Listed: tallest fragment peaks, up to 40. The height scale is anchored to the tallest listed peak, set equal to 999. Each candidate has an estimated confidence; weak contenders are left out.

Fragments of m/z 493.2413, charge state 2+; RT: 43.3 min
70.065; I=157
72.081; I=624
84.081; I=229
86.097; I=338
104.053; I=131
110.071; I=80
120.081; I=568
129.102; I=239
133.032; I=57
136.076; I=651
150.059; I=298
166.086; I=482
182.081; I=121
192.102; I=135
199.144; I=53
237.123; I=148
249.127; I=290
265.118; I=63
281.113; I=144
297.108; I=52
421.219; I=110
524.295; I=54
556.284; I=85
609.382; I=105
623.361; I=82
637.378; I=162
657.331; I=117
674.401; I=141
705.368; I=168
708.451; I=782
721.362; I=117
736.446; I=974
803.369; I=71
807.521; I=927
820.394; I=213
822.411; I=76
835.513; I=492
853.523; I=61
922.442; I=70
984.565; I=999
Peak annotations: Imm-Y (136.076), Imm-F (120.081), y(1) (166.086), Imm-L/I (86.097), b(7) (820.394), b(6) (705.368), a(2) (237.123), y(2) (281.113), y(6) (721.362), b(3) (421.219), y(7) (822.411), b(7)-17 (803.369), b(2) (265.118)
Peptide call: YTRLGNDF
Estimated confidence: 0.99
Modified residues: none
Calculated mass: 984.4665 Da
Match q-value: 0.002
Residues the ladder does not order: L4-N6

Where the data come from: Organisms in this study: Homo sapiens and Human immunodeficiency virus 1. Experimental condition: strain: CD4.221-C*12:02; material: B lymphoblastoid cells; treatment: HIV-1 NL4-3 PolV472A infection; genotype: virus Pol V472A mutant; time: 3 days post infection; extract: HLA class I peptides (W6/32 immunoprecipitation); fraction: odd fraction pool. Proteolytic digestion was not part of the sample preparation. The instrument was Q Exactive HF.